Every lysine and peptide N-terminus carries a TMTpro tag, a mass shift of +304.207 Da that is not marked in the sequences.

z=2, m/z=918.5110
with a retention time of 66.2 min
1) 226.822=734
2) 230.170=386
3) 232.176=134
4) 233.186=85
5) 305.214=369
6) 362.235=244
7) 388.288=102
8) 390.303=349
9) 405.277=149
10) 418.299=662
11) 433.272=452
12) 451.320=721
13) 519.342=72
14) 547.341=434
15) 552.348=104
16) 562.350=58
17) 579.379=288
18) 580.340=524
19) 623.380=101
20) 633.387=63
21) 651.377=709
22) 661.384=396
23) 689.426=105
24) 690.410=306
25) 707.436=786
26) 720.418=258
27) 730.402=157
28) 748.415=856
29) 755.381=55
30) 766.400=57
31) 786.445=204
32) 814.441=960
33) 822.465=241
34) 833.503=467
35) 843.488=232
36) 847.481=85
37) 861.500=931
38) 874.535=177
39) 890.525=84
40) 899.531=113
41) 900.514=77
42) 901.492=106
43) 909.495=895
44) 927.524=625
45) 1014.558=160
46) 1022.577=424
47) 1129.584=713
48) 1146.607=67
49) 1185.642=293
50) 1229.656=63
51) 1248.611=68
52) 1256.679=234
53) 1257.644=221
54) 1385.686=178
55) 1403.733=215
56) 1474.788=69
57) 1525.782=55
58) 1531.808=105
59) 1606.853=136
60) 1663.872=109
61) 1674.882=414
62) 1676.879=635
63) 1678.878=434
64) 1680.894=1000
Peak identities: 451.320 -> y1, 579.379 -> y2, 707.436 -> y3, 822.465 -> y4, 909.495 -> y5, 1022.577 -> y6, 1185.642 -> y7, 1256.679 -> y8, 1474.788 -> y10, 362.235 -> b1, 433.272 -> b2, 580.340 -> b3, 651.377 -> b4, 814.441 -> b5, 927.524 -> b6, 1014.558 -> b7, 1129.584 -> b8, 1257.644 -> b9, 562.350 -> y2-17, 689.426 -> y3-18, 690.410 -> y3-17, 405.277 -> a2, 552.348 -> a3, 623.380 -> a4, 786.445 -> a5, 899.531 -> a6, 305.214 -> cleaved tag
Call: GAFAYISDQQK
Match confidence: 99%
Mods: only the fixed ones | Calculated monoisotopic mass: 1835.0074 Da | Intensity explained: 49% | Backbone bonds with an ion: 10 of 10 | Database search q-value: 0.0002 | Precursor neutral mass: 1835.007 Da | Stretches of unproven order: none

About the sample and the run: The digesting enzyme was trypsin. Data were collected on Orbitrap Fusion Lumos.